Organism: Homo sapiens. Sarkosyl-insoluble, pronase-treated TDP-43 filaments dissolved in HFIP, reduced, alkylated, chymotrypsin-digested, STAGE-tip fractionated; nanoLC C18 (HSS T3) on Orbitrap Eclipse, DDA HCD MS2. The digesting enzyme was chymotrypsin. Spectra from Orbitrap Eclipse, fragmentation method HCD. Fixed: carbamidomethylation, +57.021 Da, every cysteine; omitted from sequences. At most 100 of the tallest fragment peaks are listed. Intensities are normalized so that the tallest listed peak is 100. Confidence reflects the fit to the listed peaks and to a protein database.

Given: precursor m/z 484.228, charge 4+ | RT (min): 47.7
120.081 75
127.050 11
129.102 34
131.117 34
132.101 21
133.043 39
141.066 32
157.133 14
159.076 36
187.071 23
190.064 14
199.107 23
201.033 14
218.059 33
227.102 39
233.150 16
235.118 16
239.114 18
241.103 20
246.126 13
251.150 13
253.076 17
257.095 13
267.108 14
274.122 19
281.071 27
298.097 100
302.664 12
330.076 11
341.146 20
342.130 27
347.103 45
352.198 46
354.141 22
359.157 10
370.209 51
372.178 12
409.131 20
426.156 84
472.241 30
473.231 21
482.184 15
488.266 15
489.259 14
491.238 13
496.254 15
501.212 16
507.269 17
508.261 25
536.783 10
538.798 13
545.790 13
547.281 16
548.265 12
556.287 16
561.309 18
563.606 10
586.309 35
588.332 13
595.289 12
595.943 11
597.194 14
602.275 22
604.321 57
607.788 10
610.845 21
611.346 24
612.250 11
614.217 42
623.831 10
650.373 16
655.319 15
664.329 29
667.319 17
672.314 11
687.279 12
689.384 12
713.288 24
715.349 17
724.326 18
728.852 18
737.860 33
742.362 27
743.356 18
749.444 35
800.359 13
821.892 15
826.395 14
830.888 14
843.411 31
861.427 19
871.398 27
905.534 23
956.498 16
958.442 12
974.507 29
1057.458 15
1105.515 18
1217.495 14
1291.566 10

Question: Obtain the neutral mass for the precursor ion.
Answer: The value is 1932.883 Da, the product of (m/z − 1.00728) and 4.

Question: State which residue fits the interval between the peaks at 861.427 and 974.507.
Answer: A difference of 113.080 is observed; it matches leucine or isoleucine (L/I), residue mass 113.084.

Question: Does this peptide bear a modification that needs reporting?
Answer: None to report.

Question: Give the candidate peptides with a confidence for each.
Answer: ICGEFSEHLQEPHHTL - near certain

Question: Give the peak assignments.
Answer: immonium F = 120.081, y5 = 604.321, y3 = 370.209, y3-H2O = 352.198, CGE internal = 347.103, immonium C(cam) = 133.043, y5-H2O = 586.309, y12^2 = 737.860, y7-H2O = 843.411, y11^2 = 664.329, y8 = 974.507, SEH internal = 354.141, y1 = 132.101, y7 = 861.427, b2 = 274.122, y12-H2O^2 = 728.852, y6-H2O = 715.349, y4 = 507.269, FSEH internal = 501.212, y2 = 233.150, y9^2 = 556.287, y9-H2O^2 = 547.281, y8-H2O = 956.498, y11-H2O^2 = 655.319, y14-H2O^2 = 821.892, y4-H2O = 489.259, y14^2 = 830.888, a2 = 246.126, y5^2 = 302.664, PHH internal = 372.178

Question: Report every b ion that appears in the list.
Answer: b2.

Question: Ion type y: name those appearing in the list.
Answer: y1, y2, y3, y4, y5, y7, y8, y9, y11, y12 and y14.

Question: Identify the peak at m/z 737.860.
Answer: The peak at m/z 737.860 is assigned to y12^2, which represents the last 12 residues (FSEHLQEPHHTL), charge 2+.